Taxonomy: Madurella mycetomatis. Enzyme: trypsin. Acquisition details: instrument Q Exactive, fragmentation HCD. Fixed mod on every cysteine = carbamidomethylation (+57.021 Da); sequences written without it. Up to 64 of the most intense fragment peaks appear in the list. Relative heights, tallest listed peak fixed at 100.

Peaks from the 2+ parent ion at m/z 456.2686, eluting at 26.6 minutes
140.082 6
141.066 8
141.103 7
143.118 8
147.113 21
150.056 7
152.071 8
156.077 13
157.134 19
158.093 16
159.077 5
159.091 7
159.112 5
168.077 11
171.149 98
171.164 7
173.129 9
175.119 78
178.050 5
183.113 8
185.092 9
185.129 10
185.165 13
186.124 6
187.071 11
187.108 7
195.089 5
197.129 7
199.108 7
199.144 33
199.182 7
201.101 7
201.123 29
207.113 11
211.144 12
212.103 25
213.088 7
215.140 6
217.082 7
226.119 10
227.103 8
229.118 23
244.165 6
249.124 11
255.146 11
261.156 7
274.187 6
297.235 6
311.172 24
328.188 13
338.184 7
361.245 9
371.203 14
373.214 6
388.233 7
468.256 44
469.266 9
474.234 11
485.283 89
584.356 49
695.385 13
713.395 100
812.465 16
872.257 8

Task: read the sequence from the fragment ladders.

Given a precursor m/z of 456.2686 and a charge of 2+, the neutral mass equals 910.523 Da.

The y ions, taken from the C-terminus, build up from water plus a proton (19.018):
y1 175.119: +156.101 = R
y2 274.187: +99.068 = V
y3 388.233: +114.046 = N
y4 485.283: +97.050 = P
y5 584.356: +99.073 = V
y6 713.395: +129.039 = E
y7 812.465: +99.070 = V
Subtracting the last y ion from MH+: 99.06 = V

The b ladder begins at 1.007 (a proton) and is read from the N-terminus:
b2 199.144: +198.137 = a mass that would fit V + V
b3 328.188: +129.044 = E

The sequence assigned to this spectrum is VVEVPNVR, and its computed mass is 910.524 Da.

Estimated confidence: near certain
Assigned peaks: 158.093 is y1-NH3, 171.149 is a2, 175.119 is y1, 197.129 is internal-VP, 199.144 is b2, 201.123 is internal-VE-CO, 212.103 is internal-PN, 229.118 is internal-VE, 274.187 is y2, 311.172 is internal-VPN, 328.188 is b3, 371.203 is y3-NH3, 388.233 is y3, 468.256 is y4-NH3, 485.283 is y4, 584.356 is y5, 695.385 is y6-H2O, 713.395 is y6, 812.465 is y7